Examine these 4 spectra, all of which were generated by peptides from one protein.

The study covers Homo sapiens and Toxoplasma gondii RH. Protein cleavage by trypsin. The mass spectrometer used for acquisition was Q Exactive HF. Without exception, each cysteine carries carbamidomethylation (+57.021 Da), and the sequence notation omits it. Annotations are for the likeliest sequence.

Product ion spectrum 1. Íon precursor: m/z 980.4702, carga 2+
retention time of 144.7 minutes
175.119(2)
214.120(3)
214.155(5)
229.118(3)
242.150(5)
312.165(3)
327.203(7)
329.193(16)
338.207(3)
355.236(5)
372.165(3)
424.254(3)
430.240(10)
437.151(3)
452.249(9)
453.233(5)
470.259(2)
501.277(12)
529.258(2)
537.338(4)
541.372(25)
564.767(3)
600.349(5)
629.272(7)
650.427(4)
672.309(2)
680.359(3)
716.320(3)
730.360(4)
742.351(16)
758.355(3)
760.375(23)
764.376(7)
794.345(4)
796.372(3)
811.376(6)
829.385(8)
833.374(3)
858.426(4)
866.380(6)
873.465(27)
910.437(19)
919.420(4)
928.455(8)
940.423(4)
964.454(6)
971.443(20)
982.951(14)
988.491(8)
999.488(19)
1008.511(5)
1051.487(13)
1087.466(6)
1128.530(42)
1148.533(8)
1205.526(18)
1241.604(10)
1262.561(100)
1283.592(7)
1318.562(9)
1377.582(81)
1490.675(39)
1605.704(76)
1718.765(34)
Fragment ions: 175.119 is y1; 214.155 is a2; 229.118 is int ID; 242.150 is b2; 312.165 is y3-NH3; 329.193 is y3; 338.207 is b3-NH3; 355.236 is b3; 430.240 is y4; 452.249 is b4-H2O; 453.233 is b4-NH3; 470.259 is b4; 501.277 is y5; 600.349 is y6; 680.359 is b6-H2O; 760.375 is y7; 794.345 is y15-H2O++; 873.465 is y8; 971.443 is precursor-H2O++; 988.491 is y9; 1087.466 is b10; 1148.533 is y10; 1205.526 is y11; 1262.561 is y12; 1377.582 is y13; 1490.675 is y14; 1605.704 is y15; 1718.765 is y16
Call: QLIDLDGGCDICVATPGR
P(correct): 99%

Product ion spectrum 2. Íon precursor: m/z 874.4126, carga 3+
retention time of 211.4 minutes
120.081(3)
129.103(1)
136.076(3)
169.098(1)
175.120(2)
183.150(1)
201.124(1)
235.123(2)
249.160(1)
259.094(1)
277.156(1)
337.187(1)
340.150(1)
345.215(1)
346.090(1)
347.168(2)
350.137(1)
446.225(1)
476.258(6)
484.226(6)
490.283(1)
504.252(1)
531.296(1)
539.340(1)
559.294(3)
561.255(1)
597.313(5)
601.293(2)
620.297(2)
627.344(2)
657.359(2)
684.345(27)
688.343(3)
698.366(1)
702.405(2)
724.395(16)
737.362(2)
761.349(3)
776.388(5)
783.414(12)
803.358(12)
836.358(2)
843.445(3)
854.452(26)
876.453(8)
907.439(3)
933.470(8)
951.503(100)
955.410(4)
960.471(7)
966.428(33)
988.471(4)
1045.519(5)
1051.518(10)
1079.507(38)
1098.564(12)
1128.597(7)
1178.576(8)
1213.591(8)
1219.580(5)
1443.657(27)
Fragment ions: 120.081 is immonium F; 136.076 is immonium Y; 169.098 is int PA; 175.120 is y1; 201.124 is int SI; 249.160 is int YL-CO; 277.156 is int YL; 346.090 is int DDD; 347.168 is y3; 476.258 is y9++; 484.226 is y4; 531.296 is a5; 559.294 is b5; 597.313 is y5; 684.345 is y6; 688.343 is b6; 783.414 is y7; 803.358 is b7; 854.452 is y8; 951.503 is y9; 966.428 is b8; 1051.518 is a9; 1079.507 is b9; 1098.564 is y10; 1178.576 is b10; 1213.591 is y11; 1443.657 is y13
Call: KADMIEDYLVDDDFPAVSIHGDR
P(correct): 99%

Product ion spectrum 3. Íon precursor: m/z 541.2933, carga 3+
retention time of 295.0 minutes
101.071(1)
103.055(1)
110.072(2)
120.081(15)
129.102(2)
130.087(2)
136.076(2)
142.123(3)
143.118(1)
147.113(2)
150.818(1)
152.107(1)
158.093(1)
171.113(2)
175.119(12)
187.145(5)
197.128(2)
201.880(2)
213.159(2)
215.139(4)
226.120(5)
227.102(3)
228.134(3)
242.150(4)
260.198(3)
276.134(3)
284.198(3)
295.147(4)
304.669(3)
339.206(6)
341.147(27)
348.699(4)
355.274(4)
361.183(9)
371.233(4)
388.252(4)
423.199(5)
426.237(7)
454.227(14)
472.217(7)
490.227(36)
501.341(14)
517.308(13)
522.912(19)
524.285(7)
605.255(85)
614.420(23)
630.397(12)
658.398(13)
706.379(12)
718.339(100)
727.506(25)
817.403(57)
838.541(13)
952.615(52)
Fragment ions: 101.071 is immonium Q; 120.081 is immonium F; 143.118 is a2; 158.093 is y1-NH3; 171.113 is b2; 175.119 is y1; 213.159 is int LV; 228.134 is int VQ; 276.134 is int QF; 284.198 is b3; 295.147 is int FF; 361.183 is y3; 472.217 is y4-H2O; 490.227 is y4; 605.255 is y5; 630.397 is a6; 658.398 is b6; 718.339 is y6; 817.403 is y7
Call: LGLVQFFVLDEADR
P(correct): 99%

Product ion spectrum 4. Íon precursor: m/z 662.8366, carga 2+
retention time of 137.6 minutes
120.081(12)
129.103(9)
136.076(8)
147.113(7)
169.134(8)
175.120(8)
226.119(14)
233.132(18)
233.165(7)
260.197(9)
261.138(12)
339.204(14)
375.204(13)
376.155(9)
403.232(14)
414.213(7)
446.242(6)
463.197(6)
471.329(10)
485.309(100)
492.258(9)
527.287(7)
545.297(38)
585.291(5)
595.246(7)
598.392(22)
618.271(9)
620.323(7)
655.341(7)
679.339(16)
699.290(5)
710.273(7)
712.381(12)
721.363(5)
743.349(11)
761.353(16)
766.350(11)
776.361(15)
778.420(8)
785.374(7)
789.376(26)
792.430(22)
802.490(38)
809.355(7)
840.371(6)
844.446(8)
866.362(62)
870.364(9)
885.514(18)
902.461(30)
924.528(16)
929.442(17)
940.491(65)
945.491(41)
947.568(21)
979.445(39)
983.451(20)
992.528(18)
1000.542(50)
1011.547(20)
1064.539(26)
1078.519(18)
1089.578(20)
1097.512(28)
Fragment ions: 120.081 is immonium F; 129.103 is y1-H2O; 147.113 is y1; 233.132 is a2; 260.197 is y2; 339.204 is int LPQ; 376.155 is b3; 485.309 is y4; 598.392 is y5; 802.490 is y7; 840.371 is b7; 1064.539 is y9
Call: M[+15.9949]LDM[+15.9949]GFLPQIK
P(correct): 99%

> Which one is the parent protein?
RNA helicase (BN1205_067220, B9PMM2, Toxoplasma gondii).

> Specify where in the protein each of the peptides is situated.
QLIDLDGGCDICVATPGR (360-377), LGLVQFFVLDEADR (389-402), MLDMGFLPQIK (403-413), KADMIEDYLVDDDFPAVSIHGDR (523-545).

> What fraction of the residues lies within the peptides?
Residues covered: 66; residues in the protein: 734; coverage: 9%.